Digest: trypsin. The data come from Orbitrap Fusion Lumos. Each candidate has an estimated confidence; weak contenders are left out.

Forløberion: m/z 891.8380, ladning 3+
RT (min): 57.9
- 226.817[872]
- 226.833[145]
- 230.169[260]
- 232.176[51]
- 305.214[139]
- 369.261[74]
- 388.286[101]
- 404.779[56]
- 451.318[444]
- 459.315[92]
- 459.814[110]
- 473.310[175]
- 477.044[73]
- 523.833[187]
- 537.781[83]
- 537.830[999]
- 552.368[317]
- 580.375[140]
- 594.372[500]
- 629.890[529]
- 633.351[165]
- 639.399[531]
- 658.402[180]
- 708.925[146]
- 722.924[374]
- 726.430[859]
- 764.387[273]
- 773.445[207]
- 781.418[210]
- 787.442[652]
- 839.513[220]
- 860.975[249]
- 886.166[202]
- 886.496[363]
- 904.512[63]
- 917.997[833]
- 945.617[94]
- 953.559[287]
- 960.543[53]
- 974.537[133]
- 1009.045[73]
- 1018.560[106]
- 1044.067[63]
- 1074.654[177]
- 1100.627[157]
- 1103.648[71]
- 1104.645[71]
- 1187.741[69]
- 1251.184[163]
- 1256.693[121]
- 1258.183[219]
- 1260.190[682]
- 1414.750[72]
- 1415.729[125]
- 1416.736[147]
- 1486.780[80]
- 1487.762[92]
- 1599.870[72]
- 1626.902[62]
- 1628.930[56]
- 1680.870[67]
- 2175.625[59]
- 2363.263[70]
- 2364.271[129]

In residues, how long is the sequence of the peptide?
A total of 16 residues.

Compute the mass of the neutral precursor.
It is 2672.492 Da, since (m/z − 1.00728) × 3 gives that value.

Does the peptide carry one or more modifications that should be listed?
Yes, the peptide carries a TMTpro tag on the N-terminus, a TMTpro tag on K1 and a TMTpro tag on K16.

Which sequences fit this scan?
1. [+304.2071]-K[+304.2071]AHEIAGEEFNLSSTK[+304.2071] (near certain)

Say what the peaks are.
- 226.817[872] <?>
- 226.833[145] <?>
- 230.169[260] <?>
- 232.176[51] <?>
- 305.214[139] <intact tag>
- 369.261[74] <b1++>
- 388.286[101] <?>
- 404.779[56] <b2++>
- 451.318[444] <y1>
- 459.315[92] <?>
- 459.814[110] <?>
- 473.310[175] <b3++>
- 477.044[73] <?>
- 523.833[187] <?>
- 537.781[83] <?>
- 537.830[999] <b4++>
- 552.368[317] <y2>
- 580.375[140] <?>
- 594.372[500] <b5++>
- 629.890[529] <b6++>
- 633.351[165] <?>
- 639.399[531] <y3>
- 658.402[180] <b7++>
- 708.925[146] <?>
- 722.924[374] <b8++>
- 726.430[859] <y4>
- 764.387[273] <?>
- 773.445[207] <?>
- 781.418[210] <?>
- 787.442[652] <b9++>
- 839.513[220] <y5>
- 860.975[249] <b10++>
- 886.166[202] <precursor-NH3+++>
- 886.496[363] <precursor-NH3+++ isotope>
- 904.512[63] <?>
- 917.997[833] <b11++>
- 945.617[94] <b3>
- 953.559[287] <y6>
- 960.543[53] <?>
- 974.537[133] <b12++>
- 1009.045[73] <b13-H2O++>
- 1018.560[106] <?>
- 1044.067[63] <?>
- 1074.654[177] <b4>
- 1100.627[157] <y7>
- 1103.648[71] <?>
- 1104.645[71] <?>
- 1187.741[69] <b5>
- 1251.184[163] <?>
- 1256.693[121] <?>
- 1258.183[219] <?>
- 1260.190[682] <?>
- 1414.750[72] <?>
- 1415.729[125] <y10>
- 1416.736[147] <y10 isotope>
- 1486.780[80] <y11>
- 1487.762[92] <?>
- 1599.870[72] <?>
- 1626.902[62] <?>
- 1628.930[56] <?>
- 1680.870[67] <?>
- 2175.625[59] <?>
- 2363.263[70] <?>
- 2364.271[129] <?>

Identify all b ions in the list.
b1, b2, b3, b4, b5, b6, b7, b8, b9, b10, b11 and b12.